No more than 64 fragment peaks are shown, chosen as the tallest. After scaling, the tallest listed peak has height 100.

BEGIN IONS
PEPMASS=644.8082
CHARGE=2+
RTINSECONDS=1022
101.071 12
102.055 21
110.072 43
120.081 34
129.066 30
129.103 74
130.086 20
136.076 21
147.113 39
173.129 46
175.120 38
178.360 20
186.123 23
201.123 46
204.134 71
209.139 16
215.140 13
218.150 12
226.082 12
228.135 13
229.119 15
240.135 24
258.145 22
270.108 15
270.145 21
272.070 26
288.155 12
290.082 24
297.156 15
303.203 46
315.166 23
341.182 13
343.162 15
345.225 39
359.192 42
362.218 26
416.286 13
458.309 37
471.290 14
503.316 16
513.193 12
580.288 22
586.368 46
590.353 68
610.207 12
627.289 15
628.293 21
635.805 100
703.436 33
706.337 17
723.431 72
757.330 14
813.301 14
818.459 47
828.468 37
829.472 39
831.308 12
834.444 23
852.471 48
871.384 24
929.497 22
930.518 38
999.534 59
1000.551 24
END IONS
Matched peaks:
ion	m/z
y1	175.120
y3	345.225
y4	458.309
y5	586.368
y6	723.431
y6++	362.218
y7	852.471
y8	999.534
y9++	580.288
b2	290.082
b6	831.308
b2-H2O	272.070
b6-H2O	813.301
a1	102.055
precursor-H2O++	635.805
Imm-Q	101.071
Imm-H	110.072
Imm-F	120.081
Likeliest peptide: EC[Carbamidomethyl]FEHQIGIR
Conf.: 99%
Close rivals: -
Mods: carbamidomethylation on C2 | Theoretical neutral mass: 1287.6030 Da | Mass error: -0.9 ppm | Matched intensity: 36% | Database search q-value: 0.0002 | Protein: Glutathione peroxidase (VC_A1035, Q9KKR6) | Taxon: Vibrio cholerae | Precursor neutral mass: 1287.602 Da

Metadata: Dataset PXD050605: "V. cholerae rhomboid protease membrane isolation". This sample is of Vibrio cholerae O1 biovar El Tor str. N16961 origin. Conditions of this sample: strain: N16961; material: membrane fraction; fraction: gel band 10. Enzymatic digestion was performed using trypsin. Mass spectrometer used: Orbitrap Fusion Lumos.